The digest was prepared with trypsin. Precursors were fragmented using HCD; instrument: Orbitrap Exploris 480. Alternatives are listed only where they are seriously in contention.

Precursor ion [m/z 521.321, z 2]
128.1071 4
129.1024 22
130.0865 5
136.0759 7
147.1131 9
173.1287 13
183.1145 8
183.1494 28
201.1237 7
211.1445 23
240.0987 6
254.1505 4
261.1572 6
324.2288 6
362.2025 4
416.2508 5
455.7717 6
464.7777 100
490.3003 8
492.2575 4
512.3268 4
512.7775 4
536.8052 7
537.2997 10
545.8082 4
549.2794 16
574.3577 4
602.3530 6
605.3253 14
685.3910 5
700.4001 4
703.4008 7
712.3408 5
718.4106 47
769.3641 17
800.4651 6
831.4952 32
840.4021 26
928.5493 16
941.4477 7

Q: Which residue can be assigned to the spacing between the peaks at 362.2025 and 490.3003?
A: The observed gap, 128.0978, agrees with the residue mass of lysine (K), 128.0950.

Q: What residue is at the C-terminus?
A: It is lysine (K).

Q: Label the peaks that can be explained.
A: 129.1024 = y(1)-H2O, 130.0865 = y(1)-NH3, 147.1131 = y(1), 183.1494 = a(2), 211.1445 = b(2), 324.2288 = b(3), 362.2025 = y(3), 416.2508 = y(7)++, 455.7717 = y(8)-H2O++, 464.7777 = y(8)++, 490.3003 = y(4), 605.3253 = y(5), 700.4001 = y(6)-H2O, 718.4106 = y(6), 831.4952 = y(7), 928.5493 = y(8)

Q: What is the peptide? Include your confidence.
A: LPILDKNTK (99%)